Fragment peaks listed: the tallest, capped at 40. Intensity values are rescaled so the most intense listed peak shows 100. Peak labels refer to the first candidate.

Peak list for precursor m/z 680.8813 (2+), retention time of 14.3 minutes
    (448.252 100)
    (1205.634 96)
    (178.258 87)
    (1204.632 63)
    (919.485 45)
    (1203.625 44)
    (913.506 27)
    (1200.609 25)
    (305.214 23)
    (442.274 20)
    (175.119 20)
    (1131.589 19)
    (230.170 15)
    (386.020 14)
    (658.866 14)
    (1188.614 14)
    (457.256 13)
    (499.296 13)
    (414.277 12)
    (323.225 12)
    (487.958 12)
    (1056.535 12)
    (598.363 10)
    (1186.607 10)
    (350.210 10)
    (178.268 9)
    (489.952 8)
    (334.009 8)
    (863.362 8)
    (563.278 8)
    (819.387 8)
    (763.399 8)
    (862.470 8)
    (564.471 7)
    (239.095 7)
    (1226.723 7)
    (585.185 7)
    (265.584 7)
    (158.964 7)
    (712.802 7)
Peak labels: y1+ = 175.12, cleaved tag = 305.21, a1+ = 414.28, b1+ = 442.27, y4+ = 448.25, b6++ = 457.26, b2+ = 499.30, y5+ = 563.28, b3+ = 598.36, y7+ = 763.40, y8+ = 862.47, b6+ = 913.51, y9+ = 919.49
Top candidate: (+304.21)-HGVTVDATTR
Certainty: high
Alternative assignments: n/a
PTMs: a TMTpro tag on the N-terminus; Matched intensity: 37%; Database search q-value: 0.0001; Protein: Ankyrin-1 (Ank1, Q02357); Protein positions: 686-695; Taxon: Mus musculus; Observed mass: 1359.748 Da; Order taken from the database: T4-V5, A7-T9

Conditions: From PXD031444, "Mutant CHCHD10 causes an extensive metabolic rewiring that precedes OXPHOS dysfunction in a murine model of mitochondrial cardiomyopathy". The biological material was derived from Mus musculus. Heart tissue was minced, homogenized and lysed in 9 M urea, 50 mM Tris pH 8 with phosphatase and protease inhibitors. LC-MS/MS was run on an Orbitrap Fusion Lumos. Recorded for this sample: material: heart. Cleavage enzyme: trypsin. Mass spectrometer: Orbitrap Fusion Lumos. Fragmentation method: HCD.